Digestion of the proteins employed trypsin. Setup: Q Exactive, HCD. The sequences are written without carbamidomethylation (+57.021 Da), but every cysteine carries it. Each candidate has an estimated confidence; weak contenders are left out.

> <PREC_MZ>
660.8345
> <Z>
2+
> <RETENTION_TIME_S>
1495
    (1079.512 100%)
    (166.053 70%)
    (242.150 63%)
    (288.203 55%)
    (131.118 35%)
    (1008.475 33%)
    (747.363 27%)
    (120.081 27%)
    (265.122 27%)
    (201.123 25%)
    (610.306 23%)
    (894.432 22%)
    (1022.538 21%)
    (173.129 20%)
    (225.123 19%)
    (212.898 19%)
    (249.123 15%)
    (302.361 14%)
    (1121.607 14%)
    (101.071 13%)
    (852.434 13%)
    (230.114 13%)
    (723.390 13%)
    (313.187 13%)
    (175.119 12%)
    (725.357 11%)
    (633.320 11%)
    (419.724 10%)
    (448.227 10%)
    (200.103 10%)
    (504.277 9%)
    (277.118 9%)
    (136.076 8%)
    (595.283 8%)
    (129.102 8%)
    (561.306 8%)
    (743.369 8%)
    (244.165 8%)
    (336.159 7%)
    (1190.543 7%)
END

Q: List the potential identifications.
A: IQANFNETDLR
Probability correct: 99%

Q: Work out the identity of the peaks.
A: y9 = 1079.51, b2 = 242.15, y2 = 288.20, y8 = 1008.48, y6 = 747.36, imm. F = 120.08, y7 = 894.43, b2-NH3 = 225.12, imm. Q = 101.07, b3 = 313.19, y1 = 175.12, y5 = 633.32, internal-QA = 200.10, y4 = 504.28, y10-H2O++ = 595.28, y10-NH3 = 1190.54

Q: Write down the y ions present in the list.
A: y1, y2, y4, y5, y6, y7, y8 and y9.

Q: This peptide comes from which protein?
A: HlyD family secretion protein (JBK99_11025, A0AAN5Q2W6), residues 259 to 269 (other genes whose proteins hold it: 14).